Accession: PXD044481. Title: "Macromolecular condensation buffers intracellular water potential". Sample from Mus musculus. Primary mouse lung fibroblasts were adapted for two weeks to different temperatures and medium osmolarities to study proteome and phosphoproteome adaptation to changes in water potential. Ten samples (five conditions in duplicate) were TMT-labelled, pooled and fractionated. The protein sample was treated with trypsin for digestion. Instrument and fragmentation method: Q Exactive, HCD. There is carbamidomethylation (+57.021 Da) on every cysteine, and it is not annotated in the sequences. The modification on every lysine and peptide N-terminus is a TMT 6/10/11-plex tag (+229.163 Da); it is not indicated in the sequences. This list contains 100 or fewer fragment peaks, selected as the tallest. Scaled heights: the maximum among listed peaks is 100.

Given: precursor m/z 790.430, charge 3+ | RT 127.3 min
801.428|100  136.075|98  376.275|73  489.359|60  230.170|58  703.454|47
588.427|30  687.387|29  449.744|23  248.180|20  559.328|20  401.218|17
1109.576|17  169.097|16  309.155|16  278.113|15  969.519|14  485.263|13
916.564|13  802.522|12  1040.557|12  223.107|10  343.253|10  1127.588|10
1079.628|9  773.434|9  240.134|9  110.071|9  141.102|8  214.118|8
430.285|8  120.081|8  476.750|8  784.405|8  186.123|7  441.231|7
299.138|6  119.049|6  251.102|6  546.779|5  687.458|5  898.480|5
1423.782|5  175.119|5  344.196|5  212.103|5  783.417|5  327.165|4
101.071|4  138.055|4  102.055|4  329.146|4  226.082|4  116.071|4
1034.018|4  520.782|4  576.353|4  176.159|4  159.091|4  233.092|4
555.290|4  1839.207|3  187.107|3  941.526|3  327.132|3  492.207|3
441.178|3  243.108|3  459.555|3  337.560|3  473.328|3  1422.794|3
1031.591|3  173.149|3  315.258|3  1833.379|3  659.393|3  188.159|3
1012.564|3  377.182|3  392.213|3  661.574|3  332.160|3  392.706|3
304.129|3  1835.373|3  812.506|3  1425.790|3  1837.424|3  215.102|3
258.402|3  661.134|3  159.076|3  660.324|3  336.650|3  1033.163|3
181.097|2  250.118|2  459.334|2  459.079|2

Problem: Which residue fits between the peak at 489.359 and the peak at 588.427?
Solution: Subtraction gives 99.068, which matches the residue mass of valine (V) (99.068).

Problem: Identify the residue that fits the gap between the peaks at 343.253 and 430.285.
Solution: The gap equals 87.032 and corresponds to serine (S), which has a residue mass of 87.032.

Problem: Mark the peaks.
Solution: y1 376.275, y2 489.359, y3 588.427, y4 703.454, y5 802.522, y6 916.564, y7 1079.628, b1 343.253, b2 430.285, b3 559.328, b4 687.387, b5 801.428, b6 898.480, b7 969.519, b8 1040.557, b9 1127.588, b5-H2O 783.417, b5-NH3 784.405, b9-H2O 1109.576, a1 315.258, a4 659.393, a5 773.434, a7 941.526, a8 1012.564, PA-CO internal 141.102, AS internal 159.076, PA internal 169.097, NV-CO internal 186.123, VD-CO internal 187.107, NP internal 212.103, NV internal 214.118, VD internal 215.102, SY-CO internal 223.107, SY-H2O internal 233.092, PAA internal 240.134, QN internal 243.108, YN-CO internal 250.118, SY internal 251.102, YN internal 278.113, YY-CO internal 299.138, YY internal 327.132, PAAS internal 327.165, NVD internal 329.146, YNV internal 377.182, YYN internal 441.178, YNVD internal 492.207, imm(Q) 101.071, imm(E) 102.055, imm(Y) 136.075, intact tag 230.170

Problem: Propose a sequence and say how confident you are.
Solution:
* LSEQNPAASYYNVDVLK - 0.99

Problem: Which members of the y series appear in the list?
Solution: y1, y2, y3, y4, y5, y6 and y7.

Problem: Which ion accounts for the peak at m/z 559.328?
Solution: m/z 559.328 is assigned as b3, that is, the first 3 residues (LSE), charge 1+.

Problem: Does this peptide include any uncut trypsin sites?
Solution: No, none.